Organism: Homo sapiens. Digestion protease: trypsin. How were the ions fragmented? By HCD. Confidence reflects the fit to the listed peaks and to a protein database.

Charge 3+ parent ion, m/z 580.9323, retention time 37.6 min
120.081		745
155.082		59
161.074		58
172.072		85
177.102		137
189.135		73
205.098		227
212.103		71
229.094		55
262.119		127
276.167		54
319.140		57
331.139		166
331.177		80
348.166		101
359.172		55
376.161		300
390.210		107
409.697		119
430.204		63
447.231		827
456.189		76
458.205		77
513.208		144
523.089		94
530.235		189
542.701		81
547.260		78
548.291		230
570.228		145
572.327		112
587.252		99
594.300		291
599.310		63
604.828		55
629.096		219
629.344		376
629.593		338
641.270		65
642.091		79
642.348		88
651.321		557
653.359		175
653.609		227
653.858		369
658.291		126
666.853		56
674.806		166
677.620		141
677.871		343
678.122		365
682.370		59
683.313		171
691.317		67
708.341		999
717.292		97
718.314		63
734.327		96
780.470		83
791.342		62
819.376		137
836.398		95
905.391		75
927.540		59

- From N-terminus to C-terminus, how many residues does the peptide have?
  The peptide is 18 residues long.

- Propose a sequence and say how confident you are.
  1. FGGNPGGFGNQGGFGNSR(me): 0.99

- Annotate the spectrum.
  120.081 is immonium F, 155.082 is int PG, 172.072 is int GN, 177.102 is a2, 189.135 is y1, 205.098 is b2, 212.103 is int NP, 229.094 is int GGN, 262.119 is b3, 276.167 is y2, 319.140 is int FGN, 348.166 is a4, 359.172 is int PGGF, 376.161 is b4, 390.210 is y3, 409.697 is y8-H2O++, 430.204 is y4-NH3, 447.231 is y4, 456.189 is b5-NH3, 513.208 is b6-NH3, 530.235 is b6, 570.228 is b7-NH3, 587.252 is b7, 594.300 is y5, 651.321 is y6, 674.806 is y14-NH3++, 683.313 is y14++, 691.317 is y7-NH3, 708.341 is y7, 717.292 is b8-NH3, 734.327 is b8, 791.342 is b9, 819.376 is y8-NH3, 836.398 is y8, 905.391 is b10

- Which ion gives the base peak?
  m/z 708.341 is identified as y7, representing the last 7 residues (GGFGNSR), charge 1+.

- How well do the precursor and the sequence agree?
  The mass error is -0.8 ppm, as the calculated m/z is 580.9328.

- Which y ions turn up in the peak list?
  y1, y2, y3, y4, y5, y6, y7, y8 and y14.